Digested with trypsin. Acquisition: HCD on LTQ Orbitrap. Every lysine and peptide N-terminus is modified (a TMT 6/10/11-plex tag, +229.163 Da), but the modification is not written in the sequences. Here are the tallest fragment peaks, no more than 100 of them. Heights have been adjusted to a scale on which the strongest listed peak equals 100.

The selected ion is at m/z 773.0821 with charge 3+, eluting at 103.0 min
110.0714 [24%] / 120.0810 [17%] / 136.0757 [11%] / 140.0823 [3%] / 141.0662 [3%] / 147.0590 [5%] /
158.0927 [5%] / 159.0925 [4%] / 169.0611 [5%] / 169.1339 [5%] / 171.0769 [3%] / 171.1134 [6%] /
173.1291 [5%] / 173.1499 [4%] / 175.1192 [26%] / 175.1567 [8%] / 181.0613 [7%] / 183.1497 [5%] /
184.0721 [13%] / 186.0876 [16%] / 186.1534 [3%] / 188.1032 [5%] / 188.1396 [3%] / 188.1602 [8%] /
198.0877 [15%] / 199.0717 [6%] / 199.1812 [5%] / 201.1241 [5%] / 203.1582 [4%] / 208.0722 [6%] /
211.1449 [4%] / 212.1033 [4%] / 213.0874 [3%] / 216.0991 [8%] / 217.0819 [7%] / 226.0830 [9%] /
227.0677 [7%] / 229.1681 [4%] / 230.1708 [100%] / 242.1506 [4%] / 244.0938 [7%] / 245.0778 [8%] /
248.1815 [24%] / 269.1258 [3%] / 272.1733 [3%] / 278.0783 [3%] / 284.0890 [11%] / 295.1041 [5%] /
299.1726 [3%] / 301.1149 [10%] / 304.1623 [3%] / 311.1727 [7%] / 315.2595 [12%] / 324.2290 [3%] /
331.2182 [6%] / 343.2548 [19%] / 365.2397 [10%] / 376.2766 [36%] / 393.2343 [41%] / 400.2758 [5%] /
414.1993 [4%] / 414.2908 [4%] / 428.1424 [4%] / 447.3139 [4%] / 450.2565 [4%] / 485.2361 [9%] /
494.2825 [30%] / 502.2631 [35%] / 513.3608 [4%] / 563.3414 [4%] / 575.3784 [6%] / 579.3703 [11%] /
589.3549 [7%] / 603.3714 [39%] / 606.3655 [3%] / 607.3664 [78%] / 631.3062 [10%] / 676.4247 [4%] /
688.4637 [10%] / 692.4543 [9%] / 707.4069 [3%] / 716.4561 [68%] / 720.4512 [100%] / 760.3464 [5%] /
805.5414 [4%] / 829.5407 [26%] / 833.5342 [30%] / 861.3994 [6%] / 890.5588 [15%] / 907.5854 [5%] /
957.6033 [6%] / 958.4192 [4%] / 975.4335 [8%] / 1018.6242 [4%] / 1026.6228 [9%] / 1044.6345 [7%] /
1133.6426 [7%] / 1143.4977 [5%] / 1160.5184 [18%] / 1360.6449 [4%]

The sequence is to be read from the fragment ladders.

Since the precursor at m/z 773.0821 has charge 3+, its neutral mass is 2316.224 Da.

With water plus a proton (19.018) as the starting point, the y ladder from the C-terminus reads:
y1 175.1192: +156.1014 = R
y2 304.1623: +129.0431 = E
y4 502.2631: +198.1008 = a gap that could be P + T
y5 631.3062: +129.0431 = E
y6 760.3464: +129.0402 = E
y7 861.3994: +101.0530 = T
y8 975.4335: +114.0341 = N
y10 1160.5184: +185.0849 = a gap that could be A + N, or G + Q
y12 1360.6449: +200.1265 = a gap that could be L/I + S, or T + V
The last y ion falls 956.59 short of MH+, which corresponds to unidentified residues

b series, read from the N-terminus, starting from a proton (1.007):
b1 393.2343: +392.2270 = Y with the terminal +229.16
b3 603.3714: +210.1371 = a gap that could be L/I + P
b4 716.4561: +113.0847 = L/I
b5 829.5407: +113.0846 = L/I
b6 957.6033: +128.0626 = Q
b7 1044.6345: +87.0312 = S

Across the two ladders, b 1044.6345 to the complement of y 1160.5184: 113.09 = L/I

What the steps support is Y(210.1371 Da)LLQSL(185.0849 Da)NTEE(198.1008 Da)ER; they leave the rest open. Read L as L or I.

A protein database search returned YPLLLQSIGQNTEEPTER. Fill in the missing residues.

- PL: calculated 210.137, observed 210.1371
- GQ: calculated 185.080, observed 185.0849
- PT: calculated 198.100, observed 198.1008
Its calculated mass is 2316.216 Da, and the precursor gives 2316.224.

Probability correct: 0.99
Assigned peaks: 175.12 is y1, 304.16 is y2, 502.26 is y4, 631.31 is y5, 760.35 is y6, 861.40 is y7, 975.43 is y8, 1160.52 is y10, 1360.64 is y12, 393.23 is b1, 603.37 is b3, 716.46 is b4, 829.54 is b5, 957.60 is b6, 1044.63 is b7, 158.09 is y1-NH3, 485.24 is y4-NH3, 958.42 is y8-NH3, 1143.50 is y10-NH3, 1026.62 is b7-H2O, 365.24 is a1, 575.38 is a3, 688.46 is a4, 299.17 is int IGQ, 324.23 is int PLL, 136.08 is Imm-Y, 230.17 is whole tag